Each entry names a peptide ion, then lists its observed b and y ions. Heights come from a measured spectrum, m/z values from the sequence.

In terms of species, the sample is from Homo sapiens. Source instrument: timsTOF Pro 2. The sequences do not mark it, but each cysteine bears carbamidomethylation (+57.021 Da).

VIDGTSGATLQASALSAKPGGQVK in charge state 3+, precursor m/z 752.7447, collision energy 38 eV
• 357.219[304] = y7²⁺
• 486.256[176] = b5
• 492.795[278] = y10²⁺
• 573.288[389] = b6
• 585.336[1000] = y6
• 607.349[294] = y13²⁺
• 630.309[324] = b7
• 701.346[196] = b8
• 713.430[44] = y7
• 727.920[257] = y15²⁺
• 778.444[417] = y16²⁺
• 784.468[263] = y8
• 813.962[291] = y17²⁺
• 842.473[304] = y18²⁺
• 871.500[383] = y9
• 885.989[450] = y19²⁺
• 965.024[504] = y21²⁺
• 984.584[200] = y10
• 1022.537[317] = y22²⁺
• 1055.621[191] = y11
• 1114.574[220] = b12
• 1142.653[120] = y12
• 1213.690[146] = y13

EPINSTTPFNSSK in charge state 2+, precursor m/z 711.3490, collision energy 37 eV
• 321.177[214] = y3
• 340.187[207] = b3
• 435.220[39] = y4
• 454.230[358] = b4
• 541.262[121] = b5
• 642.309[113] = b6
• 679.341[1000] = y6
• 743.357[136] = b7
• 780.389[698] = y7
• 881.436[303] = y8
• 968.468[129] = y9
• 987.478[88] = b9
• 1082.511[148] = y10
• 1195.595[150] = y11

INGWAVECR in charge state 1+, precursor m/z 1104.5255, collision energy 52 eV
• 335.150[869] = y2
• 464.192[1000] = y3
• 542.272[804] = b5
• 641.341[529] = b6
• 770.383[516] = b7
• 877.398[503] = y7
• 991.441[778] = y8

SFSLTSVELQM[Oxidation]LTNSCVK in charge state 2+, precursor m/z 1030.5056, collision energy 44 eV
• 406.212[830] = y3
• 607.287[843] = y5
• 708.334[1000] = y6
• 821.419[941] = y7
• 1096.513[248] = y9
• 1209.597[856] = y10

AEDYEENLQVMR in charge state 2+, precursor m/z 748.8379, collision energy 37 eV
• 306.159[748] = y2
• 316.114[392] = b3
• 405.228[422] = y3
• 479.177[461] = b4
• 533.286[1000] = y4
• 608.220[289] = b5
• 646.370[637] = y5
• 737.262[331] = b6
• 760.413[826] = y6
• 851.305[407] = b7
• 889.456[358] = y7
• 964.389[248] = b8
• 1018.499[213] = y8
• 1181.562[194] = y9
• 1296.589[218] = y10
• 1322.557[154] = b11

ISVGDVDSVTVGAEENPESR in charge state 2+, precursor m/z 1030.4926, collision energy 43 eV
• 472.240[1000] = b5
• 488.246[491] = y4
• 860.374[816] = y7
• 988.433[184] = y9
• 1200.611[460] = b13

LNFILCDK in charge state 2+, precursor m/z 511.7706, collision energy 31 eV
• 228.134[326] = b2
• 375.203[995] = b3
• 422.170[936] = y3
• 535.254[1000] = y4
• 648.339[208] = y5
• 795.407[770] = y6
• 909.450[583] = y7

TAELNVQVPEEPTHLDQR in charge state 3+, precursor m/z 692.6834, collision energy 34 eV
• 302.135[575] = b3
• 303.178[285] = y2
• 415.219[399] = b4
• 433.728[355] = y7²⁺
• 498.249[320] = y8²⁺
• 529.262[388] = b5
• 531.289[252] = y4
• 611.297[1000] = y10²⁺
• 628.330[598] = b6
• 660.831[495] = y11²⁺
• 668.347[243] = y5
• 724.860[958] = y12²⁺
• 756.389[402] = b7
• 769.395[243] = y6
• 774.394[446] = y13²⁺
• 831.416[502] = y14²⁺
• 855.457[304] = b8
• 866.448[593] = y7
• 887.958[491] = y15²⁺
• 995.490[110] = y8
• 1210.595[119] = b11
• 1221.586[264] = y10
• 1320.654[252] = y11
• 1448.713[122] = y12

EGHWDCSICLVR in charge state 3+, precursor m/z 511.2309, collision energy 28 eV
• 274.187[658] = y2
• 387.271[622] = y3
• 547.302[1000] = y4
• 785.267[484] = b6
• 872.299[431] = b7

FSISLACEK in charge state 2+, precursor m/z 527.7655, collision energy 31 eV
• 276.155[220] = y2
• 348.192[352] = b3
• 436.186[755] = y3
• 507.223[486] = y4
• 620.307[302] = y5
• 707.339[1000] = y6
• 779.376[247] = b7
• 820.423[190] = y7
• 907.455[214] = y8
• 908.418[250] = b8